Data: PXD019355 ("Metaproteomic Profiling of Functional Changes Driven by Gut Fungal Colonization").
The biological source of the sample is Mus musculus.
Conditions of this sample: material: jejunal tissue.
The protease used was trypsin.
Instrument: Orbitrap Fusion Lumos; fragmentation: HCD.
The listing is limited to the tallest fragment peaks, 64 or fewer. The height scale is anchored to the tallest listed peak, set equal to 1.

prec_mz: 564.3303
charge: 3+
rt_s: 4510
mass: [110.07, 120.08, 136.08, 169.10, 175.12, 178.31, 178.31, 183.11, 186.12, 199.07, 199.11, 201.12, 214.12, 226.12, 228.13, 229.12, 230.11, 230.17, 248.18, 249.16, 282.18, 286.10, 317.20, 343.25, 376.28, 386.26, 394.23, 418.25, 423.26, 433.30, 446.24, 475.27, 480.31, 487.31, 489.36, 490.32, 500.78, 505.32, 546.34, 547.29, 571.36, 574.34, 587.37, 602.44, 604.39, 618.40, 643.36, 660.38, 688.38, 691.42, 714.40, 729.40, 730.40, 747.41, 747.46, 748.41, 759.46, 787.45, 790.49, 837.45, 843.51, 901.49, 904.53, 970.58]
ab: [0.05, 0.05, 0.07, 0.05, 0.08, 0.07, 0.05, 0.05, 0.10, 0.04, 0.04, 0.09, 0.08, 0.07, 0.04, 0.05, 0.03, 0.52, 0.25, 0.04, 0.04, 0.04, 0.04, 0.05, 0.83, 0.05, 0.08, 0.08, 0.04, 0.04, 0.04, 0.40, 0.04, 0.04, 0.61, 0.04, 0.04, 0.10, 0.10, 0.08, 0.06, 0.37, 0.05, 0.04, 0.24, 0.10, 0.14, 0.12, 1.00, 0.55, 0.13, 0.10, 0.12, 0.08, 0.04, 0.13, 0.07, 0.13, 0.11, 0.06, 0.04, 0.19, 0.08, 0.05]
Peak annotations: 376.28 (y1), 489.36 (y2), 604.39 (y3), 691.42 (y4), 790.49 (y5), 904.53 (y6), 317.20 (b1), 418.25 (b2), 475.27 (b3), 574.34 (b4), 688.38 (b5), 787.45 (b6), 901.49 (b7), 546.34 (a4), 660.38 (a5), 759.46 (a6), 186.12 (internal VN-CO), 201.12 (internal DL-CO), 214.12 (internal VN), 229.12 (internal DL), 230.17 (intact tag)
Peptide: [TMT6plex]-STGVNVNVSDLK[TMT6plex] [99%]
Modified residues: a TMT 6/10/11-plex tag on the N-terminus and a TMT 6/10/11-plex tag on K12 | Calculated mass: 1689.9667 Da | Precursor mass error: +1.4 ppm | Matched intensity: 67% | Backbone bonds with an ion: 11 of 11 | Protein match: Lysophospholipase D GDPD1 (Gdpd1, Q9CRY7) | Organism: Mus musculus